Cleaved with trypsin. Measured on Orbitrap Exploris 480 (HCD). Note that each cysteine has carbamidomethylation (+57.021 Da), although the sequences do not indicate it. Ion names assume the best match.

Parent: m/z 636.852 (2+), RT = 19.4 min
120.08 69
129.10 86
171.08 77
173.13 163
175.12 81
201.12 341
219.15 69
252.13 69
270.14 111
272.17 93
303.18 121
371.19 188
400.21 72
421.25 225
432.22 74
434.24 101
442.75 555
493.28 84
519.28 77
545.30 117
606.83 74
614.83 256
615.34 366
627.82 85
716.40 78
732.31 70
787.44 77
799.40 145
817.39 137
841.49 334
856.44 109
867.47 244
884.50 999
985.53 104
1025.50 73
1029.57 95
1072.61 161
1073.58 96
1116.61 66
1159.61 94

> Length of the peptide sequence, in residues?
Length: 11 residues.

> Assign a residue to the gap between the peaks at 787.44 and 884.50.
The residue matching the gap of 97.06 is proline (P), residue mass 97.05.

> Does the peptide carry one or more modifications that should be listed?
Yes, it carries carbamylation on K7.

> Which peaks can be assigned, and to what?
884.50 (y7); 442.75 (y7²⁺); 201.12 (b2); 867.47 (y7-NH3); 421.25 (b8²⁺); 371.19 (b4-H2O); 173.13 (a2); 303.18 (y2); 545.30 (y4); 270.14 (b3-H2O); 434.24 (y7-NH3²⁺); 1159.61 (y10); 493.28 (y8²⁺); 175.12 (y1); 716.40 (y5); 787.44 (y6); 432.22 (y3)

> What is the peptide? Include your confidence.
1. ISSTPAK[Carbamyl]LEQR | very likely, 90%

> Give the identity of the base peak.
That's y7 at m/z 884.50, in other words the last 7 residues (PAKLEQR), charge 1+.

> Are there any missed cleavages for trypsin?
Count: 0.